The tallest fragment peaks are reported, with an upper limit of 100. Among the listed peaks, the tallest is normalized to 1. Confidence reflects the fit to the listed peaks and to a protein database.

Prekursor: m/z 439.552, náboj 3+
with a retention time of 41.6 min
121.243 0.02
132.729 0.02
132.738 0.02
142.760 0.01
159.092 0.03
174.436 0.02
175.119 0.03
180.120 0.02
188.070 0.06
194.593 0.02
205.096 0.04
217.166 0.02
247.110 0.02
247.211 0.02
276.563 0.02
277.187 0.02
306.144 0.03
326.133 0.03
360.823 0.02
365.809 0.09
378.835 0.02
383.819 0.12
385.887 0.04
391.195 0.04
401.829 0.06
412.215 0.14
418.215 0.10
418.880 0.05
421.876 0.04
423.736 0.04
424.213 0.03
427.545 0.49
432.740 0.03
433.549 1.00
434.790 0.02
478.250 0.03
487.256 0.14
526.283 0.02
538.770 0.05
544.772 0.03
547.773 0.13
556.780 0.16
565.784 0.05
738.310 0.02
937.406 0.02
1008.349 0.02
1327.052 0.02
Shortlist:
  EVDKRVHM[Oxidation]TW (0.99)
Molecular formula: C57H89N17O17S | Calculated mass: 1315.6343 Da | Bonds covered: 5 of 9 | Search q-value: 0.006 | Source protein: 26S proteasome non-ATPase regulatory subunit 13 (PSMD13, Q9UNM6) | Organism: Homo sapiens | Neutral mass: 1315.634 Da
Assigned peaks:
205.10: y1
306.14: y2
487.26: y7++
544.77: y8++
432.74: b7++
556.78: b9++
478.25: y7-H2O++
326.13: b3-H2O
423.74: b7-H2O++
547.77: b9-H2O++
433.55: prec-H2O+++
159.09: W immonium

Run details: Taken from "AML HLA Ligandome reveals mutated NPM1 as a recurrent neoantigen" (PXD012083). The sample was prepared from Homo sapiens. Conditions of this sample: material: peripheral blood mononuclear cells; clinical group: acute myeloid leukemia; extract: HLA-bound peptides (immunoprecipitation). Sample preparation did not include digestion with a protease. Fragmentation used: CID.